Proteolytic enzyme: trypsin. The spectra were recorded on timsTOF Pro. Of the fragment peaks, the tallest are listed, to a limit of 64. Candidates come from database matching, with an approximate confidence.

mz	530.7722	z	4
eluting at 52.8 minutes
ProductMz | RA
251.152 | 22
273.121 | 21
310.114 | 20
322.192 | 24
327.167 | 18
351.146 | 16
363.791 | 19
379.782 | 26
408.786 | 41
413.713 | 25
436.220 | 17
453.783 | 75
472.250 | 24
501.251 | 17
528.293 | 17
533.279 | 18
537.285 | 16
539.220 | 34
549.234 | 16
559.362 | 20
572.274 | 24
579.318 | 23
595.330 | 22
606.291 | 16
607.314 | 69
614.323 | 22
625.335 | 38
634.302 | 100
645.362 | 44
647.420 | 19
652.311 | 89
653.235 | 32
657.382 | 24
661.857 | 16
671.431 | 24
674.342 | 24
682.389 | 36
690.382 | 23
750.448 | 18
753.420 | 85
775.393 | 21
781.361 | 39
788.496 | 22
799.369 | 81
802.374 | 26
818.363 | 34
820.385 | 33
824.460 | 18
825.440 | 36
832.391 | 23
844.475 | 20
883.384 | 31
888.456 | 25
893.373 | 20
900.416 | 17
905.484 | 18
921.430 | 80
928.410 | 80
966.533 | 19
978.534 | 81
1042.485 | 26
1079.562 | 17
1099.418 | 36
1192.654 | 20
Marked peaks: {"b2": 251.152, "int. ANS": 273.121, "int. GHD": 310.114, "b3": 322.192, "int. TGPA": 327.167, "y15(3+)": 533.279, "b6-18": 634.302, "b6": 652.311, "y6": 682.389, "y7": 753.420, "b7-18": 781.361, "b7": 799.369, "y8": 824.460, "a8": 900.416, "b8": 928.410, "y10": 978.534, "y12": 1192.654}
Likeliest peptide: LHANSEFEITGPAAGHDLLK
ID confidence: firm, 99%
Modifications: none
Elemental formula: C94H146N26O30
Calculated mass: 2119.0698 Da
Cleavages seen: 10 of 19
Precursor neutral mass: 2119.060 Da
Stretches of unproven order: L1-H2, N4-S5, I9-T10, G11-P12, G15-K20